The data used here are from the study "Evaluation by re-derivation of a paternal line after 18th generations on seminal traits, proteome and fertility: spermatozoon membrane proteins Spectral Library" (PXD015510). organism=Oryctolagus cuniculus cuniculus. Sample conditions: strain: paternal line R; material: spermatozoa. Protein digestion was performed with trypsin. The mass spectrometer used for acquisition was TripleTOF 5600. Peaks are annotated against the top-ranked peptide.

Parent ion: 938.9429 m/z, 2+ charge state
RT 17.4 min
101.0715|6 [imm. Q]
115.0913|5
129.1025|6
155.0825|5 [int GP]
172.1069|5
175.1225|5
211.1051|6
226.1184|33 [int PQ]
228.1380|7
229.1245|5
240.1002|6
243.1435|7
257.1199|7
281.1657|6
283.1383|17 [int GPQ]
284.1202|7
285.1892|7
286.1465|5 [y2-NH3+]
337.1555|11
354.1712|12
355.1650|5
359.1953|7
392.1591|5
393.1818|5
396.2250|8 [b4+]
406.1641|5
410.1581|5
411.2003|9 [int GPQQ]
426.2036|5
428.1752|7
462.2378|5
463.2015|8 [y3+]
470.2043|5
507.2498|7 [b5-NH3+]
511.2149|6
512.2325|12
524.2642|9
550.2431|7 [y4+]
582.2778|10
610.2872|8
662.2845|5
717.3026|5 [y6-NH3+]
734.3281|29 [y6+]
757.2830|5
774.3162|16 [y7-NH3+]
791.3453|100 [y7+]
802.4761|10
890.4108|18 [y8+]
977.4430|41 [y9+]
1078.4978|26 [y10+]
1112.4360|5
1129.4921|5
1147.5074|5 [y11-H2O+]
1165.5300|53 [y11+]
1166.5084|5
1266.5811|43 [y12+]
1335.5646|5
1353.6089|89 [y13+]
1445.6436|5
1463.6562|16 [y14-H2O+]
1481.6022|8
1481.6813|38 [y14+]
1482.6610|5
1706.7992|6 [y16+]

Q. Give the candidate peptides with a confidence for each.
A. IGPQQSTSTSVGPSSC(cam)QR (secure)

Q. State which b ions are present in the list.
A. b4.